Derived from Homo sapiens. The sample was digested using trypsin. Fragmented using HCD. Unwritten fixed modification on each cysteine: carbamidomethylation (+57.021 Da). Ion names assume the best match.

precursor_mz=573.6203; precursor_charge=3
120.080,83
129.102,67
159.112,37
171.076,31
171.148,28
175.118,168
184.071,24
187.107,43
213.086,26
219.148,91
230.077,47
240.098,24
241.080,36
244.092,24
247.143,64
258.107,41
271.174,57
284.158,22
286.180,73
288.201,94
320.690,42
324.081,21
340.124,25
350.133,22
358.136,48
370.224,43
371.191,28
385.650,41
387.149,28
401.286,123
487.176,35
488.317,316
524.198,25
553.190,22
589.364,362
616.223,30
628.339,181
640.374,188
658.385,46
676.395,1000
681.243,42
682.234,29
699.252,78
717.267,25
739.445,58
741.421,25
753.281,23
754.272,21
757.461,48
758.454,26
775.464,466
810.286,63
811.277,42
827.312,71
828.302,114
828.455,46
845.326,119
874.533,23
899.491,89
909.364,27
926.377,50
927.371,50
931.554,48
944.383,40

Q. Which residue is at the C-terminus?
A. Arginine, written R.

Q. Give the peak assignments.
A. y6+ at 676.395, y7+ at 775.464, y5+ at 589.364, y4+ at 488.317, y1+ at 175.118, y3+ at 401.286, b8+ at 845.326, b8-NH3+ at 828.302, y2+ at 288.201, b6-H2O+ at 699.252, y5-H2O++ at 286.180, b8-H2O+ at 827.312, y2-NH3+ at 271.174, b9-NH3+ at 927.371, b9-H2O+ at 926.377, y7-H2O+ at 757.461, y9+ at 931.554, b3+ at 358.136, b2+ at 230.077, y6-H2O+ at 658.385, internal VS at 187.107, internal QE at 258.107, b9+ at 944.383, internal VS-CO at 159.112, b4+ at 487.176, b5+ at 616.223, internal QEE at 387.149, b6+ at 717.267, b3-H2O+ at 340.124, internal QE-H2O at 240.098, internal DQ at 244.092, y8+ at 874.533

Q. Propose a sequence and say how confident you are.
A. NDQEETAGVVSTSLIR
Chance of being right: 99%